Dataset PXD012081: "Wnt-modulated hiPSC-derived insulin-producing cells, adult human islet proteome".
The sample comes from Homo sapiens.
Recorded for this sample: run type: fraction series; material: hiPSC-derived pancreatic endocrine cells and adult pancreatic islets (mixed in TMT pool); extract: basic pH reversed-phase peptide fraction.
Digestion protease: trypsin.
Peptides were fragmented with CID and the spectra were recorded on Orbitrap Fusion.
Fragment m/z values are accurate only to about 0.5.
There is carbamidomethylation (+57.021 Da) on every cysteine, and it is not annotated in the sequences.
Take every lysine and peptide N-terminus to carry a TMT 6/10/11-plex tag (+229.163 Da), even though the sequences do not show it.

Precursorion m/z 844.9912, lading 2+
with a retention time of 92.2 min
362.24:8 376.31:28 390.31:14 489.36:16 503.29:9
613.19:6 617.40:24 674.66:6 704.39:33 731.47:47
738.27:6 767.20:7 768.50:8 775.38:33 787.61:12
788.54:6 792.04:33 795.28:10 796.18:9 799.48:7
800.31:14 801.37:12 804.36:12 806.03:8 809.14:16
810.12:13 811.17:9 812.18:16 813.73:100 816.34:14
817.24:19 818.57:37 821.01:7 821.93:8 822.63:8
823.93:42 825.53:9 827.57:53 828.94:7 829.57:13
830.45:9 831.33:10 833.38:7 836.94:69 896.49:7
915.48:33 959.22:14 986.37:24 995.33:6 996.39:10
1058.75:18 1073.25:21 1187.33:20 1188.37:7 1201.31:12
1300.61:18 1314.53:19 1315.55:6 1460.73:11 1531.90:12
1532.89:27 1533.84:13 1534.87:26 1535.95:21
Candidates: {"IHVDFSQSVAK": 0.55}
Peak annotations:
376.31: y1
836.94: p-NH3(2+)
995.33: y7